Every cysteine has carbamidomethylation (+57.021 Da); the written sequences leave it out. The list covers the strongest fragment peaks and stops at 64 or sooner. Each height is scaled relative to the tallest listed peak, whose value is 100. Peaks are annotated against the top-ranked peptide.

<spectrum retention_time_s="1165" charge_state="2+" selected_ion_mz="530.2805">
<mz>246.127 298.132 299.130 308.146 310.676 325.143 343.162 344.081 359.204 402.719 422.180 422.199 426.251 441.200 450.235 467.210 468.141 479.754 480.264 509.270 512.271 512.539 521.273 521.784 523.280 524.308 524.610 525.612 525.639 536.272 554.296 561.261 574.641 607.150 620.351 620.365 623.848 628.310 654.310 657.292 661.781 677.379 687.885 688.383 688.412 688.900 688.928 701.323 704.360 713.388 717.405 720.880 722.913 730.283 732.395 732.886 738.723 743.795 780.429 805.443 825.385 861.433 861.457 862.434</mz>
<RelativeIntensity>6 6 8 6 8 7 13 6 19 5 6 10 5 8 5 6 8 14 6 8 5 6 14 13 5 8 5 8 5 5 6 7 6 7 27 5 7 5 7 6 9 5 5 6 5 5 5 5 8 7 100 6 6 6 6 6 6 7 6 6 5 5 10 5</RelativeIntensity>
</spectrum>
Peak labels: [(717.405, "y7"), (620.351, "y6"), (359.204, "y7++"), (479.754, "y10++"), (521.273, "prec-H2O++"), (343.162, "b4"), (861.457, "y9"), (422.199, "b5-H2O"), (310.676, "y6++"), (426.251, "y4"), (402.719, "y8++")]
Putative peptide: TPGSPPPPPGR
Estimated probability: 99%
Molecular formula: C47H74N14O14; Calculated monoisotopic mass: 1058.5509 Da; Mass error: -4.2 ppm; Share of listed intensity explained: 40%; Cleavages seen: 6 of 10; Organism: Candidatus Lokiarchaeum; Stretches of unproven order: P8-R11

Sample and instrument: The origin of the sample is Candidatus Lokiarchaeum ossiferum. The sample: material: formaldehyde-crosslinked cell lysate; treatment: anti-Lokiactin antibody pull-down; extract: immunoprecipitation, on-bead digest. Cleaved with trypsin. The peptides were measured on timsTOF HT.